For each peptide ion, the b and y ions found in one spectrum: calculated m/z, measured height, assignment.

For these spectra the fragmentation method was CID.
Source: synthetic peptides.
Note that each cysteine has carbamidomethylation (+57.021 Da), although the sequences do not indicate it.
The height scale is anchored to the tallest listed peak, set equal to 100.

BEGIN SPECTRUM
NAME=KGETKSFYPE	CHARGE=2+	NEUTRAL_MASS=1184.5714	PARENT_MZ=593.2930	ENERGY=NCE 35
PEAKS
245.1132 ... 61.0 = y2, 315.1663 ... 2.0 = b3, 408.1765 ... 8.0 = y3
416.2140 ... 2.0 = b4, 471.2400 ... 2.0 = b8++, 519.7664 ... 25.0 = b9++
529.2455 ... 7.0 = y9++, 544.3090 ... 9.0 = b5, 770.3719 ... 3.0 = y6
778.4094 ... 11.0 = b7, 871.4196 ... 7.0 = y7, 941.4727 ... 100.0 = b8
1000.4622 ... 3.0 = y8, 1057.4836 ... 22.0 = y9
END SPECTRUM

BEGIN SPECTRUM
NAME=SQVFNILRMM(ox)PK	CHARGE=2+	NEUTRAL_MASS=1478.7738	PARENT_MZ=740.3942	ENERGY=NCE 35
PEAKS
216.0979 ... 10.2 = b2, 244.1656 ... 40.7 = y2, 315.1663 ... 18.6 = b3
391.2010 ... 11.9 = y3, 462.2347 ... 5.1 = b4, 479.7771 ... 11.9 = b8++
509.7805 ... 3.4 = y8++, 522.2415 ... 15.3 = y4, 545.2973 ... 10.2 = b9++
576.2776 ... 5.1 = b5, 583.3146 ... 22.0 = y9++, 618.8150 ... 15.3 = b10++
632.8489 ... 30.5 = y10++, 667.3414 ... 11.9 = b11++, 678.3426 ... 33.9 = y5
689.3617 ... 25.4 = b6, 696.8782 ... 23.7 = y11++, 791.4266 ... 22.0 = y6
802.4457 ... 8.5 = b7, 904.5107 ... 11.9 = y7, 958.5469 ... 28.8 = b8
1018.5536 ... 22.0 = y8, 1089.5874 ... 28.8 = b9, 1165.6221 ... 25.4 = y9
1236.6228 ... 100.0 = b10, 1264.6904 ... 8.5 = y10, 1333.6755 ... 5.1 = b11
END SPECTRUM

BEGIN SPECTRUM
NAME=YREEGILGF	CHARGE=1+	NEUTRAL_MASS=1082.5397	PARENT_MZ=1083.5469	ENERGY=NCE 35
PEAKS
320.1717 ... 10.0 = b2, 449.2758 ... 18.0 = y4, 578.2569 ... 100.0 = b4
635.3399 ... 15.0 = y6, 748.3624 ... 18.0 = b6, 764.3825 ... 2.0 = y7
861.4465 ... 27.0 = b7, 918.4680 ... 44.0 = b8, 920.4836 ... 10.0 = y8
END SPECTRUM

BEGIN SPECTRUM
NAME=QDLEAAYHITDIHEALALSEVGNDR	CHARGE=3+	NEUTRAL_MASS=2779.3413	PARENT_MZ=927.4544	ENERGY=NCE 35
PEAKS
290.1459 ... 2.0 = y2, 404.1888 ... 9.0 = y3, 461.2103 ... 29.0 = y4
480.7409 ... 1.0 = y9++, 486.2195 ... 2.0 = b4, 521.2536 ... 2.0 = b9++
537.2829 ... 2.0 = y10++, 560.2787 ... 39.0 = y5, 572.8015 ... 1.0 = y11++
628.2937 ... 5.0 = b6, 629.2910 ... 2.0 = b11++, 689.3213 ... 35.0 = y6
705.8522 ... 30.0 = y13++, 754.3624 ... 16.0 = b13++, 762.3943 ... 79.0 = y14++
776.3533 ... 89.0 = y7, 791.3570 ... 16.0 = b7, 818.8837 ... 14.0 = b14++
819.9077 ... 100.0 = y15++, 854.4023 ... 45.0 = b15++, 870.4316 ... 11.0 = y16++
889.4374 ... 74.0 = y8, 910.9443 ... 44.0 = b16++, 946.4629 ... 66.0 = b17++
960.4745 ... 59.0 = y9, 995.5031 ... 37.0 = y18++, 1003.0049 ... 42.0 = b18++
1041.5000 ... 4.0 = b9, 1046.5209 ... 21.0 = b19++, 1073.5586 ... 20.0 = y10
1077.0347 ... 30.0 = y19++, 1111.0422 ... 27.0 = b20++, 1112.5532 ... 21.0 = y20++
1142.5476 ... 4.0 = b10, 1144.5957 ... 25.0 = y11, 1148.0718 ... 25.0 = y21++
1160.5764 ... 39.0 = b21++, 1189.0872 ... 10.0 = b22++, 1212.5931 ... 22.0 = y22++
1246.1086 ... 4.0 = b23++, 1257.5746 ... 22.0 = b11, 1269.1351 ... 16.0 = y23++
1273.6383 ... 25.0 = y12, 1303.6221 ... 6.0 = b24++, 1326.6487 ... 1.0 = y24++
1370.6587 ... 8.0 = b12, 1410.6971 ... 3.0 = y13, 1523.7812 ... 2.0 = y14
1820.8813 ... 2.0 = b16
END SPECTRUM

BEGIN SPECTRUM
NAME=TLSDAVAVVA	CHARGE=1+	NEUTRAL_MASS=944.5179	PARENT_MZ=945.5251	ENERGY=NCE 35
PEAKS
529.3344 ... 1.0 = y6, 587.3035 ... 4.0 = b6, 644.3614 ... 3.0 = y7
658.3406 ... 10.0 = b7, 731.3934 ... 2.0 = y8, 757.4091 ... 77.0 = b8
856.4775 ... 100.0 = b9
END SPECTRUM

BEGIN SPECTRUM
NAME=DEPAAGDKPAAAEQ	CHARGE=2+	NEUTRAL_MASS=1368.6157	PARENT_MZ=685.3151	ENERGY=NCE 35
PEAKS
245.0768 ... 2.0 = b2, 276.1190 ... 2.0 = y2, 342.1296 ... 2.0 = b3
347.1561 ... 3.0 = y3, 413.1667 ... 5.0 = b4, 418.1932 ... 1.0 = y4
484.2038 ... 17.0 = b5, 541.2253 ... 7.0 = b6, 547.7593 ... 6.0 = b12++
563.2804 ... 100.0 = y12++, 586.2831 ... 7.0 = y6, 612.2806 ... 42.0 = b13++
627.8017 ... 15.0 = y13++, 656.2522 ... 6.0 = b7, 714.3781 ... 4.0 = y7
784.3472 ... 6.0 = b8, 829.4050 ... 3.0 = y8, 886.4265 ... 19.0 = y9
952.4371 ... 4.0 = b10, 957.4636 ... 7.0 = y10, 1023.4742 ... 12.0 = b11
1028.5007 ... 2.0 = y11, 1094.5112 ... 14.0 = b12, 1125.5535 ... 3.0 = y12
1223.5538 ... 14.0 = b13
END SPECTRUM

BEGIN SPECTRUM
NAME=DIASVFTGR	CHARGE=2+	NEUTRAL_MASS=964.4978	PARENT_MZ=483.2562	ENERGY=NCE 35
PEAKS
175.1190 ... 3.4 = y1, 229.1183 ... 43.8 = b2, 232.1404 ... 10.1 = y2
300.1554 ... 21.4 = b3, 333.1881 ... 16.9 = y3, 369.2007 ... 18.0 = y7++
387.1874 ... 18.0 = b4, 480.2565 ... 3.4 = y4, 579.3250 ... 29.2 = y5
633.3243 ... 9.0 = b6, 666.3569 ... 46.1 = y6, 734.3719 ... 5.6 = b7
737.3940 ... 100.0 = y7
END SPECTRUM

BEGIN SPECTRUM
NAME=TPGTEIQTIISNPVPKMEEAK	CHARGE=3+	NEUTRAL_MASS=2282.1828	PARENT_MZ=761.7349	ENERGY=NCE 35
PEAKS
218.1499 ... 2.0 = y2, 256.1292 ... 1.0 = b3, 304.1414 ... 3.0 = y5++
347.1925 ... 6.0 = y3, 357.1768 ... 7.0 = b4, 368.1889 ... 2.0 = y6++
416.7153 ... 9.0 = y7++, 466.2495 ... 3.0 = y8++, 476.2351 ... 2.0 = y4
486.2195 ... 13.0 = b5, 514.7759 ... 23.0 = y9++, 571.7974 ... 13.0 = y10++
599.3035 ... 8.0 = b6, 607.2756 ... 12.0 = y5, 615.3134 ... 33.0 = y11++
671.8554 ... 15.0 = y12++, 727.3621 ... 14.0 = b7, 728.3974 ... 100.0 = y13++
735.3705 ... 15.0 = y6, 778.9213 ... 20.0 = y14++, 828.4098 ... 11.0 = b8
832.4233 ... 81.0 = y7, 842.9506 ... 43.0 = y15++, 899.4926 ... 38.0 = y16++
904.4847 ... 7.0 = b17++, 931.4918 ... 10.0 = y8, 941.4938 ... 28.0 = b9
964.0139 ... 39.0 = y17++, 969.0060 ... 7.0 = b18++, 1014.5377 ... 22.0 = y18++
1028.5444 ... 52.0 = y9, 1033.5273 ... 39.0 = b19++, 1043.0485 ... 88.0 = y19++
1054.5779 ... 15.0 = b10, 1069.0459 ... 2.0 = b20++, 1091.5748 ... 3.0 = y20++
1141.6100 ... 3.0 = b11, 1142.5874 ... 10.0 = y10, 1229.6195 ... 20.0 = y11
1255.6528 ... 8.0 = b12, 1342.7035 ... 3.0 = y12, 1451.7740 ... 9.0 = b14
END SPECTRUM

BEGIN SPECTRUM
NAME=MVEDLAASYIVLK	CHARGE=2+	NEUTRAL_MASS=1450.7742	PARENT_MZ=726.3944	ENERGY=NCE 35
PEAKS
231.1162 ... 6.0 = b2, 260.1969 ... 7.0 = y2, 359.2653 ... 19.0 = y3
360.1588 ... 9.0 = b3, 472.3493 ... 15.0 = y4, 475.1857 ... 12.0 = b4
489.3051 ... 4.0 = y9++, 588.2698 ... 38.0 = b5, 611.3399 ... 5.0 = y11++
635.4127 ... 29.0 = y5, 659.3069 ... 51.0 = b6, 660.8741 ... 10.0 = y12++
793.4818 ... 100.0 = y7, 817.3760 ... 16.0 = b8, 864.5189 ... 99.0 = y8
977.6030 ... 16.0 = y9, 980.4393 ... 6.0 = b9, 1092.6299 ... 23.0 = y10
1093.5234 ... 25.0 = b10, 1192.5918 ... 13.0 = b11, 1221.6725 ... 43.0 = y11
1305.6759 ... 13.0 = b12, 1320.7410 ... 2.0 = y12
END SPECTRUM

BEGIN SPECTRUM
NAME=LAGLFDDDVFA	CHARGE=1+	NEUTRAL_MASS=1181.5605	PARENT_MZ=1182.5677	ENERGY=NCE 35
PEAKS
502.3024 ... 2.0 = b5, 617.3293 ... 4.0 = b6, 681.2726 ... 2.0 = y6
732.3563 ... 9.0 = b7, 828.3410 ... 4.0 = y7, 847.3832 ... 18.0 = b8
941.4251 ... 1.0 = y8, 946.4517 ... 100.0 = b9, 998.4465 ... 5.0 = y9
1069.4836 ... 3.0 = y10, 1093.5200 ... 70.0 = b10
END SPECTRUM

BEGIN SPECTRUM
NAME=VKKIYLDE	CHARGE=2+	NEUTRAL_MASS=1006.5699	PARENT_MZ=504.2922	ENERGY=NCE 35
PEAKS
148.0604 ... 4.0 = y1, 228.1707 ... 12.0 = b2, 235.1785 ... 4.0 = b4++
263.0874 ... 18.0 = y2, 356.2656 ... 4.0 = b3, 373.2522 ... 5.0 = b6++
376.1714 ... 8.0 = y3, 390.7105 ... 4.0 = y6++, 430.7657 ... 100.0 = b7++
454.7580 ... 24.0 = y7++, 469.3497 ... 32.0 = b4, 539.2347 ... 16.0 = y4
632.4130 ... 18.0 = b5, 652.3188 ... 11.0 = y5, 745.4971 ... 26.0 = b6
780.4138 ... 57.0 = y6, 860.5240 ... 18.0 = b7, 908.5088 ... 4.0 = y7
END SPECTRUM

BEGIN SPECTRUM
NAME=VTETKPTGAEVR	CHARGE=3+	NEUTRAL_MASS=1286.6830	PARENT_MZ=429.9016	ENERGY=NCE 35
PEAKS
201.1234 ... 11.0 = b2, 274.1874 ... 4.0 = y2, 365.1981 ... 2.0 = y7++
403.2299 ... 1.0 = y3, 479.7694 ... 8.0 = y9++, 544.2908 ... 100.0 = y10++
594.8146 ... 25.0 = y11++, 729.3890 ... 3.0 = y7
END SPECTRUM

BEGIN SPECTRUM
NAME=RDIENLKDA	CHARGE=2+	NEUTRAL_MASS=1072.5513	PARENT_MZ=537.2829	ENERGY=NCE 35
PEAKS
205.0819 ... 3.0 = y2, 272.1353 ... 4.0 = b2, 333.1768 ... 7.0 = y3
385.2194 ... 3.0 = b3, 435.2456 ... 3.0 = b7++, 446.2609 ... 4.0 = y4
492.7591 ... 100.0 = b8++, 514.2620 ... 8.0 = b4, 560.3038 ... 3.0 = y5
628.3049 ... 11.0 = b5, 741.3890 ... 53.0 = b6, 802.4305 ... 3.0 = y7
869.4839 ... 10.0 = b7
END SPECTRUM

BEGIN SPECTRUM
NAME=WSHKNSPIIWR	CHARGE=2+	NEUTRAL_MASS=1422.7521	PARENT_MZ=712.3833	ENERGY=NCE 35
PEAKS
361.1983 ... 10.0 = y2, 411.1775 ... 11.0 = b3, 474.2823 ... 7.0 = y3
475.7458 ... 1.0 = b8++, 507.2982 ... 6.0 = y8++, 539.2725 ... 14.0 = b4
575.8276 ... 93.0 = y9++, 587.3664 ... 1.0 = y4, 619.3436 ... 23.0 = y10++
625.3275 ... 2.0 = b10++, 653.3154 ... 8.0 = b5, 684.4191 ... 31.0 = y5
740.3475 ... 6.0 = b6, 771.4512 ... 34.0 = y6, 885.4941 ... 100.0 = y7
950.4843 ... 5.0 = b8, 1013.5891 ... 43.0 = y8, 1063.5684 ... 8.0 = b9
1150.6479 ... 3.0 = y9, 1249.6477 ... 6.0 = b10
END SPECTRUM